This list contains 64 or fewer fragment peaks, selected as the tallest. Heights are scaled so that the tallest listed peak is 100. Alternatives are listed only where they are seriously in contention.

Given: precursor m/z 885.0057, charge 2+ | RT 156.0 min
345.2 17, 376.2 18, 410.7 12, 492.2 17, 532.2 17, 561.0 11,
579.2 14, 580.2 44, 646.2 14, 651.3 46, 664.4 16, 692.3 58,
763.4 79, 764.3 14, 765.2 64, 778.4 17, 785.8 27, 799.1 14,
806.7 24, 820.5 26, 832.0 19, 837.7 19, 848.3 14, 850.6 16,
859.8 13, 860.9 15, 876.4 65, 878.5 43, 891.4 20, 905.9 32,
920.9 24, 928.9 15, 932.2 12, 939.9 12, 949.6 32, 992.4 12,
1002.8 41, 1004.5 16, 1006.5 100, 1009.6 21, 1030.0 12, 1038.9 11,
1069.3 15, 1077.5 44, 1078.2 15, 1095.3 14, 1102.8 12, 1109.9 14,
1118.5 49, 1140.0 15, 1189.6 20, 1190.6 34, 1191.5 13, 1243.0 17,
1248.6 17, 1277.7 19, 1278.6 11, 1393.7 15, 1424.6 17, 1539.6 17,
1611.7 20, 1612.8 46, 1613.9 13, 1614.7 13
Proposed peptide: [+229.1629]-DFSLAGALNAGFK[+229.1629] - 99%
Modifications: a TMT 6/10/11-plex tag on the N-terminus and a TMT 6/10/11-plex tag on K13; Elemental formula: C76[13C]8H131N17[15N]2O22; Calculated monoisotopic mass: 1767.9925 Da; Precursor mass error: +2.4 ppm; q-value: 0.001; Source protein: Glial fibrillary acidic protein (GFAP, P14136); Location: 51-63; Organism: Homo sapiens; Order not shown by the fragments: G11-F12
Assigned peaks: 376.2 y1; 580.2 y3; 651.3 y4; 765.2 y5; 878.5 y6; 949.6 y7; 1006.5 y8; 1077.5 y9; 1190.6 y10; 1277.7 y11; 1424.6 y12; 345.2 b1; 492.2 b2; 579.2 b3; 692.3 b4; 763.4 b5; 820.5 b6; 891.4 b7; 1004.5 b8; 1118.5 b9; 1189.6 b10; 1393.7 b12; 664.4 a4; 876.4 precursor-H2O(2+); 764.3 b5 isotope; 1191.5 y10 isotope; 1278.6 y11 isotope

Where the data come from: Source species: Homo sapiens. The peptides result from digestion with trypsin. Mass spectrometer: Orbitrap Fusion. Fragmentation method: CID. Fragments were measured at unit resolution, so match them within 0.5 m/z.